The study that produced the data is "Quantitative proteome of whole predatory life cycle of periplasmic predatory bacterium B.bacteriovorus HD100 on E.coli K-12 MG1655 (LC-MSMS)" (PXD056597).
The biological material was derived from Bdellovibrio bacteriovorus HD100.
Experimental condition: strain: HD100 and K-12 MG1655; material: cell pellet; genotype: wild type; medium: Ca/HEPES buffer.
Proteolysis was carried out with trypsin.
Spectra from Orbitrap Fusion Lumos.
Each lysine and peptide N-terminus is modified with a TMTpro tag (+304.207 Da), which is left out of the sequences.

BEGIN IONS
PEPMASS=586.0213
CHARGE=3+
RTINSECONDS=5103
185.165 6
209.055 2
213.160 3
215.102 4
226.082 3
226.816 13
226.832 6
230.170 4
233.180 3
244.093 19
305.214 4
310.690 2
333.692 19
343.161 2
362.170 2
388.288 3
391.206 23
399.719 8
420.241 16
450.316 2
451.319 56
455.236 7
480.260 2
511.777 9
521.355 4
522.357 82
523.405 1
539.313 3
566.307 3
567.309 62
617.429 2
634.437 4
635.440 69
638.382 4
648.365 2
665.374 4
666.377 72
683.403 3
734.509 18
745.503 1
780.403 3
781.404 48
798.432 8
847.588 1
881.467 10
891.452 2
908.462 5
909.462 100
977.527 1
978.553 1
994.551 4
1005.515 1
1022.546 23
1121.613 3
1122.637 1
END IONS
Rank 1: DFVDQLVLAK
Chance of being right: 0.99
Lower-ranked matches: none in contention
Chemical formula: C69[13C]14H136N14[15N]4O22; Error: -0.4 ppm; Intensity explained: 81%; Backbone bonds with an ion: 9 of 9; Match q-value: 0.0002; Protein match: Aconitate hydratase A (leuC, Q6MJJ3); Location: 552-561; Neutral mass: 1755.042 Da
Ion assignments: 185.165 (internal LV-28); 213.160 (internal LV); 215.102 (internal VD); 244.093 (internal DQ); 305.214 (cleaved tag); 343.161 (internal VDQ); 362.170 (internal FVD); 420.241 (b_1); 451.319 (y_1); 522.357 (y_2); 539.313 (a_2); 567.309 (b_2); 617.429 (y_3-18); 635.440 (y_3); 638.382 (a_3); 648.365 (b_3-18); 666.377 (b_3); 734.509 (y_4); 781.404 (b_4); 847.588 (y_5); 881.467 (a_5); 891.452 (b_5-18); 909.462 (b_5); 994.551 (a_6); 1005.515 (b_6-17); 1022.546 (b_6); 1121.613 (b_7)